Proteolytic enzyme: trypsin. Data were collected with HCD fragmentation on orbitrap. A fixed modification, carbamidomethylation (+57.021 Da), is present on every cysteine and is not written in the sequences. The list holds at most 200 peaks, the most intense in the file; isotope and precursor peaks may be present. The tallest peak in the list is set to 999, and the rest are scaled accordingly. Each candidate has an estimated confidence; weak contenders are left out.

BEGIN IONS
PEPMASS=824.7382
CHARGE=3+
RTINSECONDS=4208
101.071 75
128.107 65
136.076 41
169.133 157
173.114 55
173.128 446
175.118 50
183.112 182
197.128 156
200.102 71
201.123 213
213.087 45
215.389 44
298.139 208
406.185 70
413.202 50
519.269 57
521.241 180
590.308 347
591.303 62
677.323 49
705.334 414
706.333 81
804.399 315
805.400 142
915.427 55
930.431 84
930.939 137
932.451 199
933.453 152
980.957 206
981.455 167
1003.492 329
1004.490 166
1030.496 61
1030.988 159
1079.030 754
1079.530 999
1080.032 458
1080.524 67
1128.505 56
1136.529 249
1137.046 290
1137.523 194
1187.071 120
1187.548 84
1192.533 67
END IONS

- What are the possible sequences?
  VTDPVTCRPDNTLAQVDALCAR
Assignment confidence: confident

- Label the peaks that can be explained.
  175.12 y(1); 406.19 y(3); 519.27 y(4); 590.31 y(5); 705.33 y(6); 804.40 y(7); 932.45 y(8); 1003.49 y(9); 930.43 y(16)++; 980.96 y(17)++; 1030.50 y(18)++; 1079.03 y(19)++; 1136.53 y(20)++; 1187.07 y(21)++; 201.12 b(2); 413.20 b(4); 915.43 y(8)-NH3; 183.11 b(2)-H2O; 298.14 b(3)-H2O; 173.13 a(2); 169.13 int. PV-CO; 197.13 int. PV; 200.10 int. AQ; 213.09 int. DP; 101.07 imm. Q; 706.33 y(6) isotope; 805.40 y(7) isotope; 930.94 y(16)++ isotope; 933.45 y(8) isotope; 981.46 y(17)++ isotope; 1004.49 y(9) isotope; 1079.53 y(19)++ isotope; 1080.03 y(19)++ 2nd isotope